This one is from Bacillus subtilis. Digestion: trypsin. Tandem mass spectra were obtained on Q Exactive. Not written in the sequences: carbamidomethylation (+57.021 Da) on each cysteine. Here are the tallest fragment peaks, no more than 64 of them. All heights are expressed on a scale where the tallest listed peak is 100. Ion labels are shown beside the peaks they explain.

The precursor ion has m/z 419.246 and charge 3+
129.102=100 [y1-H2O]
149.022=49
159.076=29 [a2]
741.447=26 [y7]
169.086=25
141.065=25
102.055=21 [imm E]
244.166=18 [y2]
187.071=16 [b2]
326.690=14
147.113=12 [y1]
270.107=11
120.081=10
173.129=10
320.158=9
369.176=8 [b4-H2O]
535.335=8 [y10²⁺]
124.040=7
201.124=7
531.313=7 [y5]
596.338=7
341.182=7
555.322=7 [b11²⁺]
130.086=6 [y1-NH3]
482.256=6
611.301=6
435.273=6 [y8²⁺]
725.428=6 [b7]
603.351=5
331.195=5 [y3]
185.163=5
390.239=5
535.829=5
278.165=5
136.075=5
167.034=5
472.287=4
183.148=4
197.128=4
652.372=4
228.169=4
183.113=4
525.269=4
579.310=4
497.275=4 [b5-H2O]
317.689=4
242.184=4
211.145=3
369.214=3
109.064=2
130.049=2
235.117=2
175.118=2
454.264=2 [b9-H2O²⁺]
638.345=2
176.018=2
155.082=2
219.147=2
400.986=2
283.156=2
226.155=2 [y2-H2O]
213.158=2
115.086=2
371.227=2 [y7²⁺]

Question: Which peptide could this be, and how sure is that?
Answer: {"GESLKPLISSPK": "secure"}

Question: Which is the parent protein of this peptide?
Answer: Intracellular exo-alpha-(1->5)-L-arabinofuranosidase 1 (abfA, P94531), residues 383 to 394.

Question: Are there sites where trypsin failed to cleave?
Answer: No missed cleavages.

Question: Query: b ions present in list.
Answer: b2, b7 and b11.

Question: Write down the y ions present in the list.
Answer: y1, y2, y3, y5, y7, y8 and y10.